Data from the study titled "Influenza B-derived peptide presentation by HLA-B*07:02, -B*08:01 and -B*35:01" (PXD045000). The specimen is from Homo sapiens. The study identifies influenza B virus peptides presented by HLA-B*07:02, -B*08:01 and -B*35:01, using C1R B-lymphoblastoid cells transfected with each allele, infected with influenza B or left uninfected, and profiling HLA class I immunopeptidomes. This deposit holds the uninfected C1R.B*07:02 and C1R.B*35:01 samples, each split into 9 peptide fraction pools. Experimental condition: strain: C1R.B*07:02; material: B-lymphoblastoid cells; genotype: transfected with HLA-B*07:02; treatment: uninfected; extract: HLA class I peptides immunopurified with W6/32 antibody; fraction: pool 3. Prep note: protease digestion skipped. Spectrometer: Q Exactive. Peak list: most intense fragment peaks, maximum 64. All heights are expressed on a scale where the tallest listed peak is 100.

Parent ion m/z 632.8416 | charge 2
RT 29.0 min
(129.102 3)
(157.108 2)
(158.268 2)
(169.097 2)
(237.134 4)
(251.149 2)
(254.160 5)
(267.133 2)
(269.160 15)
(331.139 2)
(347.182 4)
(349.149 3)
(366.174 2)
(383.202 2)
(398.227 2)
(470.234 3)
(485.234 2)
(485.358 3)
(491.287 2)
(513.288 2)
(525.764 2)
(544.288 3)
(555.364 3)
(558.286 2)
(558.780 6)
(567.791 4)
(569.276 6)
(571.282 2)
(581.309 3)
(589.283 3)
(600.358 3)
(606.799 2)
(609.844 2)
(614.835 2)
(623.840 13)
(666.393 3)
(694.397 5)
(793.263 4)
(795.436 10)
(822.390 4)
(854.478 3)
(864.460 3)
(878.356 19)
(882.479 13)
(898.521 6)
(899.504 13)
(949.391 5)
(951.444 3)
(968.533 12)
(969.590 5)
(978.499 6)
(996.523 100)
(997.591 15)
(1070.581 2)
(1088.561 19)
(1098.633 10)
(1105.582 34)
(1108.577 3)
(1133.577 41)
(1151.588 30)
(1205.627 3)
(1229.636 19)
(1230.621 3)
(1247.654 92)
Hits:
1. RPNVNLTSNHL (almost certain)
Modified residues: none; Chemical formula: C53H89N19O17; Theoretical neutral mass: 1263.6684 Da; Error: +0.2 ppm; Backbone bonds with an ion: 8 of 10; Species: Homo sapiens; Precursor neutral mass: 1263.669 Da; Order not fixed by the main ion series: N3-N5
Fragment ions: b9 = 996.523, b10 = 1133.577, a10 = 1105.582, y2 = 269.160, precursor-H2O++ = 623.840, b8 = 882.479, b10-NH3++ = 558.780, b6 = 694.397, b2 = 254.160, b2-NH3 = 237.134, a8 = 854.478, y4 = 470.234, y10 = 1108.577, b8-H2O = 864.460, b5 = 581.309, y3 = 383.202, b10-H2O++ = 558.286, y2-H2O = 251.149, b7++ = 398.227, y5 = 571.282, y3-NH3 = 366.174